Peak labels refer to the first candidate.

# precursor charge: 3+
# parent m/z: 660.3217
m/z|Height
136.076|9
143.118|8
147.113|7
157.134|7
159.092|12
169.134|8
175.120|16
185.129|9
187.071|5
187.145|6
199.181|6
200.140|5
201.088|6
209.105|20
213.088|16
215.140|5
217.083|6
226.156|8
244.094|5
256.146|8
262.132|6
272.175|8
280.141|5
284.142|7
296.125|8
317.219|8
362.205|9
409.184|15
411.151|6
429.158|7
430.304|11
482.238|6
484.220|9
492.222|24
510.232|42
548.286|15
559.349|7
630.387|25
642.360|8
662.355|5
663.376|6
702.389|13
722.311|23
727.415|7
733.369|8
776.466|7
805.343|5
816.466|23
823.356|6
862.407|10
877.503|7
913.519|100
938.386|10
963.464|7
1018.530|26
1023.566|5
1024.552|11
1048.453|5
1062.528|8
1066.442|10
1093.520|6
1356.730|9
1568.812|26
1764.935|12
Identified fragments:
147.113: y1
317.219: y3
430.304: y4
559.349: y5
630.387: y6
816.466: y7
913.519: y8
209.105: b2
280.141: b3
409.184: b4
510.232: b5
722.311: b7
823.356: b8
938.386: b9
1066.442: b10
1023.566: y9-18
1024.552: y9-17
262.132: b3-18
492.222: b5-18
805.343: b8-18
482.238: a5
201.088: int(AE)
213.088: int(PD)
217.083: int(DT)
244.094: int(DQ)
256.146: int(PW-28)
284.142: int(PW)
484.220: int(PWAE)
159.092: Imm-W
Shortlist:
1. HAAETPDTDQPWAELGLK [99%]
PTMs: none | Error: +0.0 ppm | Intensity explained: 58% | Cleavages seen: 14 of 17 | From protein: Phosphoribosylformylglycinamidine synthase subunit PurL (purL, A0ABY3Z3V4) | Location: 8-25 | Protein's organism: Streptomyces rimosus | Observed mass: 1977.943 Da | Order taken from the database: H1-A2, P6-D7, G16-L17

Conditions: Material from Streptomyces rimosus subsp. rimosus was analysed. Experimental condition: material: cells. Proteolytic enzyme: trypsin. Instrument = Q Exactive HF. Fragment m/z values are singly charged equivalents where a charge could be assigned, and as recorded otherwise.